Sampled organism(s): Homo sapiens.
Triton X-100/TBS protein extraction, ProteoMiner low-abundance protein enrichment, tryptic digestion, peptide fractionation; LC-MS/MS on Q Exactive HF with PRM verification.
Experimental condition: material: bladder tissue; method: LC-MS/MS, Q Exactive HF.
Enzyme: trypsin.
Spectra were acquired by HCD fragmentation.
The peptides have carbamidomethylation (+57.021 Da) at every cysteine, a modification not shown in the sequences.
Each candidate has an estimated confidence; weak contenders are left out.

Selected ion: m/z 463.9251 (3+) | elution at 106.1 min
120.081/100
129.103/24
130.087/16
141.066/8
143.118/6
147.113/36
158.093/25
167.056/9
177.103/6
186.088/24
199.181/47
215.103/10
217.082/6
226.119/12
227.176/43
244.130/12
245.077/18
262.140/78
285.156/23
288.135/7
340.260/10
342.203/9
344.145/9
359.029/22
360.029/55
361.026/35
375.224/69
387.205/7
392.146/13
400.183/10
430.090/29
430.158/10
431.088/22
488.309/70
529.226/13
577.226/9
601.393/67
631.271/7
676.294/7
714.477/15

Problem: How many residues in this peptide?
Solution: Length: 12 residues.

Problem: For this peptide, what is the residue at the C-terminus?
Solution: K, that is, lysine.

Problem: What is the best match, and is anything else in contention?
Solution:
- NAVDEFLLLLDK: 99%

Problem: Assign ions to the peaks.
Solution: F immonium (120.08), y(1)-H2O (129.10), y(1)-NH3 (130.09), y(1) (147.11), a(2) (158.09), b(2) (186.09), int. LL-CO (199.18), int. VD (215.10), int. DE-CO (217.08), int. LL (227.18), y(2)-H2O (244.13), int. DE (245.08), y(2) (262.14), b(3) (285.16), int. LLL (340.26), int. LLD (342.20), int. VDE (344.15), y(3) (375.22), int. DEF (392.15), b(4) (400.18), y(4) (488.31), b(5) (529.23), y(5) (601.39), b(6) (676.29), y(6) (714.48)

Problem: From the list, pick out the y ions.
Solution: y1, y2, y3, y4, y5 and y6.

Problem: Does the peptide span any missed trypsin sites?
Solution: None were missed.